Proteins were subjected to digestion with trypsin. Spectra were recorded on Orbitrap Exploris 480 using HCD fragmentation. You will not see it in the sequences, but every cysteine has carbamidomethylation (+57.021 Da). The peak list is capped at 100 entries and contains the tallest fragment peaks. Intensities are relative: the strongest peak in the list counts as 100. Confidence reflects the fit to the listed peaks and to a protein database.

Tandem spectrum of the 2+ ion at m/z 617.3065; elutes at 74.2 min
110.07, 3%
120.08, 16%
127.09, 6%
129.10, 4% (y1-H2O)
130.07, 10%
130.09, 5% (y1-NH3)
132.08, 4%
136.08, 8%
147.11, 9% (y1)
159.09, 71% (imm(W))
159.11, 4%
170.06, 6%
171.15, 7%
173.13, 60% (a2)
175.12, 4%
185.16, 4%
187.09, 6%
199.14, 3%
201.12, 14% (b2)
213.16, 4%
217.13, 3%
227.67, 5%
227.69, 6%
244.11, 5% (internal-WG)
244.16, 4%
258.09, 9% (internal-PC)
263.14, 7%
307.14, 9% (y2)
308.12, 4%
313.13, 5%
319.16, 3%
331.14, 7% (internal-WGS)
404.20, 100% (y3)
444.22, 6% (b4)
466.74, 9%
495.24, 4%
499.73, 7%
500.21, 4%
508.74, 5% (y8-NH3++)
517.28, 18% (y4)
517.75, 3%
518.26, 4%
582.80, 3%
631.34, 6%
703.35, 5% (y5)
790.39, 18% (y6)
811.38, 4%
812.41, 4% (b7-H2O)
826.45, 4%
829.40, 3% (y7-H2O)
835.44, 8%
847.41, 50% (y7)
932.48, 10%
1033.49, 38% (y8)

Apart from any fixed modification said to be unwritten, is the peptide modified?
No, none to report.

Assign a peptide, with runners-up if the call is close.
SLWGSWLPCK
Chance of being right: 99%
Next best: n/a

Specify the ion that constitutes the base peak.
The peak at m/z 404.20 is y3: the last 3 residues (PCK), charge 1+.

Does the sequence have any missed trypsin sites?
None were missed.

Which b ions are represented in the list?
b2 and b4.

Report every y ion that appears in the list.
y1, y2, y3, y4, y5, y6, y7 and y8.